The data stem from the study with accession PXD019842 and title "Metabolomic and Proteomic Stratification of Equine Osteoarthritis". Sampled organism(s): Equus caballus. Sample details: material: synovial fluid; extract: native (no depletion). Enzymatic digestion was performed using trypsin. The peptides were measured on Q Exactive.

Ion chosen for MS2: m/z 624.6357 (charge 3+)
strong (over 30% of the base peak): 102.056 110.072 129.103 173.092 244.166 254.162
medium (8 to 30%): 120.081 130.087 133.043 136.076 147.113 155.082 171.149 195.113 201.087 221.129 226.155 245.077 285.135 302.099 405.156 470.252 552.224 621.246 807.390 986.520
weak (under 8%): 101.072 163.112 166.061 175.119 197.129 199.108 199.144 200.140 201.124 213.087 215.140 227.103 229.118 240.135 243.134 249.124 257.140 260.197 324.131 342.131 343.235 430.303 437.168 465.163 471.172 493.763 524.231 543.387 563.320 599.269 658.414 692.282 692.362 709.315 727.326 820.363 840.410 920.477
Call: RPC[Trioxidation]FSALELDEGYVPK (fairly high)
PTMs: trioxidation on C3 | Molecular formula: C82H126N20O28S | Calculated mass: 1870.8771 Da | Precursor error: +4.4 ppm | Bonds covered: 10 of 15 | From protein: Albumin (ALB, P35747) | Residues: 508-523 | Order taken from the database: R1-P2, S5-E8, G12-Y13
Fragment assignments: 102.06 is imm E, 120.08 is imm F, 129.10 is y1-H2O, 130.09 is y1-NH3, 136.08 is imm Y, 147.11 is y1, 197.13 is VP internal, 201.12 is LD-CO internal, 215.14 is LE-CO internal, 226.16 is y2-H2O, 229.12 is LD internal, 243.13 is LE internal, 244.17 is y2, 245.08 is DE internal, 254.16 is b2, 302.10 is DEG internal, 343.24 is y3, 405.16 is b3, 465.16 is DEGY internal, 524.23 is a4, 552.22 is b4, 563.32 is y5, 621.25 is b5-H2O, 692.28 is b6-H2O, 692.36 is y6, 807.39 is y7, 920.48 is y8